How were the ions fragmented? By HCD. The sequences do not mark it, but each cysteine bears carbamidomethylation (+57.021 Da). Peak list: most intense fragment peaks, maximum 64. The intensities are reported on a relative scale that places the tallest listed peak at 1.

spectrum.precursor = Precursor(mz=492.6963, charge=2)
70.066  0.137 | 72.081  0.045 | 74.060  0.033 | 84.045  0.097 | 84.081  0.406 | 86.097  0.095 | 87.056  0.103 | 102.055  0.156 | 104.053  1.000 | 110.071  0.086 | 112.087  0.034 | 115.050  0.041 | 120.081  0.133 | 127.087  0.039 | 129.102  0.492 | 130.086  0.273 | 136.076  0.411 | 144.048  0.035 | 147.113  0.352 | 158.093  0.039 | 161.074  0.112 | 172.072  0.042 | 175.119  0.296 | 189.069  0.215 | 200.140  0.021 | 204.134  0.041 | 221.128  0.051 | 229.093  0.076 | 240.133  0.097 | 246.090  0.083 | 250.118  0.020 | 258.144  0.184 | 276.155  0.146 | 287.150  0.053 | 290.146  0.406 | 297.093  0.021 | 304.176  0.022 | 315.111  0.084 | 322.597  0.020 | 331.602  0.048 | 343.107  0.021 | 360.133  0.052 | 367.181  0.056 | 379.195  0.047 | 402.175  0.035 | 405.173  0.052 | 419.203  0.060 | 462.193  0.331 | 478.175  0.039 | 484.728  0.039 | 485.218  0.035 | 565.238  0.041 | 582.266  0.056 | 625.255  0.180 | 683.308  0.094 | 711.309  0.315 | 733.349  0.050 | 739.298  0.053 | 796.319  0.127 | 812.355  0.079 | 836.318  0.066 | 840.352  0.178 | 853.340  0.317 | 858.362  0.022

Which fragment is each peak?
175.119: y1; 290.146: y2; 405.173: y3; 462.193: y4; 625.255: y5; 739.298: y6; 796.319: y7; 853.340: y8; 189.069: b2; 246.090: b3; 360.133: b4; 158.093: y1-NH3; 836.318: y8-NH3; 343.107: b4-NH3; 161.074: a2; 115.050: int. GG; 172.072: int. GN; 229.093: int. GGN; 87.056: imm. N; 104.053: imm. M; 112.087: imm. R-NH3; 136.076: imm. Y

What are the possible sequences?
MGGNYGDDR (confidence 0.99)

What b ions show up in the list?
b2, b3 and b4.

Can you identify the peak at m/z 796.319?
The peak at m/z 796.319 is assigned to y7, which represents the last 7 residues (GNYGDDR), charge 1+.